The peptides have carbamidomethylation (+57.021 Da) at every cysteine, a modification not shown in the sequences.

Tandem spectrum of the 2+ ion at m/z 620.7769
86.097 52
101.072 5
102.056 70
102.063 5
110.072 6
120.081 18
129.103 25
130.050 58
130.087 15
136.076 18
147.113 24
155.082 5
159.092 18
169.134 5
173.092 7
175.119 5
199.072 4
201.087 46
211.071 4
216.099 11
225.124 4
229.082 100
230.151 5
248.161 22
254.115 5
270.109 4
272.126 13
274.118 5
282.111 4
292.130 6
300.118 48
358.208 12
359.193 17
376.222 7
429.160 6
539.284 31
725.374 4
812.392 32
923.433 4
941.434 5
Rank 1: (fo)-AEAESWYQTK
Est. probability: 85%
Modifications: formylation on the N-terminus
Elemental formula: C55H77N13O20
Precursor error: -1.2 ppm
Backbone bonds with an ion: 8 of 9
Residues whose order the peaks leave open: A1-E2
Labelled peaks:
86.097 52 none
101.072 5 immonium Q
102.056 70 immonium E
102.063 5 none
110.072 6 none
120.081 18 none
129.103 25 y1-H2O
130.050 58 none
130.087 15 y1-NH3
136.076 18 immonium Y
147.113 24 y1
155.082 5 none
159.092 18 immonium W
169.134 5 none
173.092 7 none
175.119 5 none
199.072 4 none
201.087 46 a2
211.071 4 b2-H2O
216.099 11 none
225.124 4 none
229.082 100 b2
230.151 5 y2-H2O
248.161 22 y2
254.115 5 none
270.109 4 none
272.126 13 a3
274.118 5 SW internal
282.111 4 b3-H2O
292.130 6 YQ internal
300.118 48 b3
358.208 12 y3-H2O
359.193 17 y3-NH3
376.222 7 y3
429.160 6 b4
539.284 31 y4
725.374 4 y5
812.392 32 y6
923.433 4 y7-H2O
941.434 5 y7

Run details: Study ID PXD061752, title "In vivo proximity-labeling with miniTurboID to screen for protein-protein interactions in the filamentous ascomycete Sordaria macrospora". This sample is of Sordaria macrospora origin. Mycelium grown 3 days in BMM, biotin pulse; lysis, Strep-Tactin affinity capture of biotinylated proteins, SDS-PAGE, in-gel trypsin digestion, C18 StageTips; nanoLC C18 on Q Exactive HF, data-dependent top10 HCD; MaxQuant LFQ. Experimental condition: material: mycelium, biotin affinity-enriched proteins; medium: Biomalt maize medium. The digest was prepared with trypsin. Measured on Q Exactive HF. Note that fragments of known charge are reported as if singly charged.